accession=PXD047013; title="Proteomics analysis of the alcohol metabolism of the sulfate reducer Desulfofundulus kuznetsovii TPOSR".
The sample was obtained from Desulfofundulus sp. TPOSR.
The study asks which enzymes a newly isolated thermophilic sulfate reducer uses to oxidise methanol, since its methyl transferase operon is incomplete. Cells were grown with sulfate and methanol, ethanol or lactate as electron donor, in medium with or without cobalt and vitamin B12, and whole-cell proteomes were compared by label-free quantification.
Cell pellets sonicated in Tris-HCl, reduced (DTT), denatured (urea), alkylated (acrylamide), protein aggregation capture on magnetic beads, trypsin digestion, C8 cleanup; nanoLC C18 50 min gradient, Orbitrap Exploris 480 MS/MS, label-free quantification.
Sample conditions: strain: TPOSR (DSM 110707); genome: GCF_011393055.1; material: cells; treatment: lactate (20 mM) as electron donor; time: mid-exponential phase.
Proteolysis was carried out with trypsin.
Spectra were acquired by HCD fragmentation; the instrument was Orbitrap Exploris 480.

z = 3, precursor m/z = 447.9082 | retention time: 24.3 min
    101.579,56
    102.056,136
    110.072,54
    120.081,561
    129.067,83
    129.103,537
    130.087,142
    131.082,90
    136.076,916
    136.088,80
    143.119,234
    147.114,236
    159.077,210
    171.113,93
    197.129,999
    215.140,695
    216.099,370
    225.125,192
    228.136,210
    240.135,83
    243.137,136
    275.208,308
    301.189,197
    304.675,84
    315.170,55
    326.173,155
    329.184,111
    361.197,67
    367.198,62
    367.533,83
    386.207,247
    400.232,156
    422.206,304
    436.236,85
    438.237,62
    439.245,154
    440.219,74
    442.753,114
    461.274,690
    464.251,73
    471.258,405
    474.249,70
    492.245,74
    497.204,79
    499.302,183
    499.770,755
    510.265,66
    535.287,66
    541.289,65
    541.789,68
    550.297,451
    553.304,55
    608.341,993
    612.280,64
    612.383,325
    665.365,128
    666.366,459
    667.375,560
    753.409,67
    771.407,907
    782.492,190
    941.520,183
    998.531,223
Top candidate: ELTGGLYFGEKK
Assignment confidence: 99%
Modifications: none | Elemental formula: C62H96N14O19 | Calculated monoisotopic mass: 1340.6976 Da | Explained intensity: 70% | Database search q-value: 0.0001 | Protein: 3-isopropylmalate dehydrogenase (leuB, A0A1M6E4N2) | Order not fixed by the main ion series: E1-L2, G9-E10
What each peak is:
ion	m/z
y1+ +K	147.114
y2+ +K	275.208
y4+ +GE	461.274
y5+ +F	608.341
y5++	304.675
y6+ +Y	771.407
y6++	386.207
y7++ +L	442.753
y8+ +G	941.520
y8++	471.258
y9+ +G	998.531
y9++	499.770
y10++ +T	550.297
y10+++	367.198
b2+ +EL	243.137
y1-H2O+	129.103
y1-NH3+	130.087
y10-H2O++	541.289
y10-NH3++	541.789
b2-H2O+	225.125
b3-H2O+	326.173
b5-H2O+	440.219
b6-H2O+	553.304
a1+	102.056
a2+	215.140
int. TG-CO	131.082
int. GL-CO	143.119
int. TG	159.077
int. GL	171.113
int. TGG	216.099
int. GGL	228.136
int. GEK	315.170
int. LTGG	329.184
int. YFGE	497.204
imm. F	120.081
imm. Y	136.076
y10+++ 13C	367.533